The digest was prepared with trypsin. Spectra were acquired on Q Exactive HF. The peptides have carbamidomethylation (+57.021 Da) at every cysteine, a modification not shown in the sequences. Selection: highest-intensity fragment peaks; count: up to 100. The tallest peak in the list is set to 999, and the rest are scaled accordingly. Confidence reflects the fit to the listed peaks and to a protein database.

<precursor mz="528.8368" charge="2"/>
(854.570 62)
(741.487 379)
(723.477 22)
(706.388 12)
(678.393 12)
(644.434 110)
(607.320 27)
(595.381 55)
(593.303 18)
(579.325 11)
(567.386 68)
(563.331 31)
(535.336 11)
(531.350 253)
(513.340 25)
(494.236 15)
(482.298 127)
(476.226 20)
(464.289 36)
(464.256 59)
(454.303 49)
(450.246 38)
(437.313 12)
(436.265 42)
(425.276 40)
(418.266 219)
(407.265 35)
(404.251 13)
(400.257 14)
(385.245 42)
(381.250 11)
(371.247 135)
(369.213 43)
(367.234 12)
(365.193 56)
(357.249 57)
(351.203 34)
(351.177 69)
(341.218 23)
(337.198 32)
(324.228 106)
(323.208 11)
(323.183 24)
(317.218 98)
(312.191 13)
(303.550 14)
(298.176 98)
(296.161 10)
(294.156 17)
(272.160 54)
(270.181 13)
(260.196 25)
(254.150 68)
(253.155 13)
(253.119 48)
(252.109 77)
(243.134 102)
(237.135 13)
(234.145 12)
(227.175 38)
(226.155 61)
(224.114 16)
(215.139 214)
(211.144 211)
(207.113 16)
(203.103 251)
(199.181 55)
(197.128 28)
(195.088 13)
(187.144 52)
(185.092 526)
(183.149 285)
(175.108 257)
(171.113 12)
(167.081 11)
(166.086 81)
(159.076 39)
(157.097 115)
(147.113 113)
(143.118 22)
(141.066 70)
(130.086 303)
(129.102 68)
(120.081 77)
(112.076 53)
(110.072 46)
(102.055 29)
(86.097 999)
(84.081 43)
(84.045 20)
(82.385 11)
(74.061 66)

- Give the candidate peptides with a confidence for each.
  TTLPILTGIK (99%)

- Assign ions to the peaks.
  74.061 [a(1)] | 84.081 [immonium K-NH3] | 86.097 [immonium L/I] | 129.102 [y(1)-H2O] | 130.086 [y(1)-NH3] | 141.066 [internal-TG-H2O] | 143.118 [internal-GI-CO] | 147.113 [y(1)] | 159.076 [internal-TG] | 171.113 [internal-GI] | 175.108 [a(2)] | 183.149 [internal-LP-CO] | 185.092 [b(2)-H2O] | 187.144 [internal-TL-CO] | 197.128 [internal-TL-H2O] | 199.181 [internal-IL-CO] | 203.103 [b(2)] | 211.144 [internal-LP] | 215.139 [internal-TL] | 227.175 [internal-IL] | 254.150 [internal-LTG-H2O] | 260.196 [y(2)] | 272.160 [internal-LTG] | 298.176 [b(3)-H2O] | 312.191 [internal-TLP] | 317.218 [y(3)] | 324.228 [internal-LPI] | 371.247 [y(7)^2] | 385.245 [internal-ILTG] | 400.257 [y(4)-H2O] | 418.266 [y(4)] | 425.276 [internal-TLPI] | 437.313 [internal-LPIL] | 482.298 [internal-PILTG] | 513.340 [y(5)-H2O] | 531.350 [y(5)] | 595.381 [internal-PILTGI] | 644.434 [y(6)] | 723.477 [y(7)-H2O] | 741.487 [y(7)] | 854.570 [y(8)]

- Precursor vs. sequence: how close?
  m/z (calc) = 528.8368; error = 0.0 ppm.

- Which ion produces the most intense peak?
  m/z 86.097 represents immonium L/I, namely the immonium ion of leucine or isoleucine.

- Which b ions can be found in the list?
  b2.